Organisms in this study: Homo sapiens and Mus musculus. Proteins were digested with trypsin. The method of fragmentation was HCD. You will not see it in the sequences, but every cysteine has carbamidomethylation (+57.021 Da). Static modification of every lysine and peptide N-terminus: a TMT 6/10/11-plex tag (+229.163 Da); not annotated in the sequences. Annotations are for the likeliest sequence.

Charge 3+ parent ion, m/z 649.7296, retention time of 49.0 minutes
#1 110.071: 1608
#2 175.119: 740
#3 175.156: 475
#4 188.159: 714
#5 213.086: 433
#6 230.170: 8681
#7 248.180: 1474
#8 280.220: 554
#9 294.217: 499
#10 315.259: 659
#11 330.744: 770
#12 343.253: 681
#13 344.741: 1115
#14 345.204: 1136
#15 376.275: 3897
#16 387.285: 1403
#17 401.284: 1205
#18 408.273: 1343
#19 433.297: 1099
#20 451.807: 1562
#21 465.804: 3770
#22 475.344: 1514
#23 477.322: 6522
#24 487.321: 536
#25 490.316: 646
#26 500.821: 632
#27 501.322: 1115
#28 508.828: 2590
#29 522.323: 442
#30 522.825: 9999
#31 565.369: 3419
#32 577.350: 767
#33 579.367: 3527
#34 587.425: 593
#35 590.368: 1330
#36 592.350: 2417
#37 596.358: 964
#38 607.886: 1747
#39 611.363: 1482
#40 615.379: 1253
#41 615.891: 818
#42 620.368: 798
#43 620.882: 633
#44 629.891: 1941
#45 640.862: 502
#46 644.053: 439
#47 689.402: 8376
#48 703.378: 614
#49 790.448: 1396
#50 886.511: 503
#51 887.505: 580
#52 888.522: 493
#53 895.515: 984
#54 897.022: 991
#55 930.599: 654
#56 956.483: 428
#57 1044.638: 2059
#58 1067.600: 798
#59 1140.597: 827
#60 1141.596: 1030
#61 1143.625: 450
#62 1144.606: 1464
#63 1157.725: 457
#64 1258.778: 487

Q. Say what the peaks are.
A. 376.275 y1, 477.322 y2, 592.350 y3, 689.402 y4, 345.204 y4^2+, 790.448 y5, 587.425 b1, 294.217 b1^2+, 344.741 b2^2+, 401.284 b3^2+, 930.599 b4, 465.804 b4^2+, 1044.638 b5, 522.825 b5^2+, 1157.725 b6, 579.367 b6^2+, 1258.778 b7, 629.891 b7^2+, 886.511 y6-NH3, 620.882 b7-H2O^2+, 644.053 parent-NH3^3+, 213.086 int. PD, 230.170 tag ion

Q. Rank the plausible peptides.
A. KTLENLTPDTK
Match confidence: near certain
Also possible: none close